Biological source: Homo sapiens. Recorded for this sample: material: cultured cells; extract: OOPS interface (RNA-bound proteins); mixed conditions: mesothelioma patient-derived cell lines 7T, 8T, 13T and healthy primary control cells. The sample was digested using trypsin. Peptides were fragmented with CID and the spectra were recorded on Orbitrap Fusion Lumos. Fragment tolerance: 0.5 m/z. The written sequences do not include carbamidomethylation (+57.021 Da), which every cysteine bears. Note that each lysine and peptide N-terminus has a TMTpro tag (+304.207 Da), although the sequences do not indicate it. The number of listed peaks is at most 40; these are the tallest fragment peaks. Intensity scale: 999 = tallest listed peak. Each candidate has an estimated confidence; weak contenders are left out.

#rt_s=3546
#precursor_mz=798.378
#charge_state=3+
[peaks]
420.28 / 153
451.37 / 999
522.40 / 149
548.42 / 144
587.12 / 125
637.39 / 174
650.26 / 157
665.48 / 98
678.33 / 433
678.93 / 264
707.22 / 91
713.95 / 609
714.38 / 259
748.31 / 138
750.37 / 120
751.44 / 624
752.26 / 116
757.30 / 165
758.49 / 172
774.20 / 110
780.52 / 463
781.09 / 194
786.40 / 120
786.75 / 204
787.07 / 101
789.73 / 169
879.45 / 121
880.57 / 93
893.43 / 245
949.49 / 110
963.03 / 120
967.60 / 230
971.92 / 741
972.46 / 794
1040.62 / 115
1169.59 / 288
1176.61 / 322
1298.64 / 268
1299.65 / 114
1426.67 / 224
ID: TEDGGEFEEGASENN(+0.98)AK (confidence 65%); TEDGGEFEEGASEN(+0.98)NAK (confidence 35%)
The fragments leave the site open.
Protein: 17S U2 SnRNP complex component HTATSF1 (HTATSF1, O43719)
Protein's organism: Homo sapiens
Precursor neutral mass: 2392.112 Da
Peak labels (first sequence):
451.37 → y1
522.40 → y2
637.39 → y3
751.44 → y4
967.60 → y6
548.42 → y8++
893.43 → b6
1040.62 → b7
1169.59 → b8
1298.64 → b9
678.33 → b10++
1426.67 → b11
713.95 → b11++
757.30 → b12++
971.92 → b16++
949.49 → y6-H2O
748.31 → b12-H2O++
963.03 → b16-H2O++
650.26 → b3 or b9++
752.26 → y4 isotope
1299.65 → b9 isotope